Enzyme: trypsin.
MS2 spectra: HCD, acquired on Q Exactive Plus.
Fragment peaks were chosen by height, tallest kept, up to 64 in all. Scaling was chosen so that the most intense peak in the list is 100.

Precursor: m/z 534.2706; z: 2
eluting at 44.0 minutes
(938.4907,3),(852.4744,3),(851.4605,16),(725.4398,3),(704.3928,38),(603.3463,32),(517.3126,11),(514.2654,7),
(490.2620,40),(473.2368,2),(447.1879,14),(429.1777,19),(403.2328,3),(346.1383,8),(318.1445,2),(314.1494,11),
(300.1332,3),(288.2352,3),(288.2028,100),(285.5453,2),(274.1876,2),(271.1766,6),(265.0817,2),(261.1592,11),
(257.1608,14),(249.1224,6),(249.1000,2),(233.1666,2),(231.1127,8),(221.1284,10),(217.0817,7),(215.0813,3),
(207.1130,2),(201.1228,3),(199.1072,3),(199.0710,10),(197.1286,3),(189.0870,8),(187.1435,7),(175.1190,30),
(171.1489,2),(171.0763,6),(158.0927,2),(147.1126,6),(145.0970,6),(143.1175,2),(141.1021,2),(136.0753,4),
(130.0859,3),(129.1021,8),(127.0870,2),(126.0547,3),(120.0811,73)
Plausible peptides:
- ESFTISDIR (99%)
Mods: none; Chemical formula: C46H74N12O17; Calculated mass: 1066.5295 Da; Mass error: -2.7 ppm; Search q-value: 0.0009; Termini: one end was not made by the enzyme
Labelled peaks:
288.2028 y2
120.0811 imm. F
490.2620 y4
704.3928 y6
603.3463 y5
175.1190 y1
851.4605 y7
447.1879 b4-H2O
199.0710 b2-H2O
221.1284 int FT-CO
346.1383 b3-H2O
189.0870 a2
231.1127 int FT-H2O
217.0817 b2
271.1766 y2-NH3
249.1224 int FT
403.2328 y3
201.1228 int IS
938.4907 y8
473.2368 y4-NH3
158.0927 y1-NH3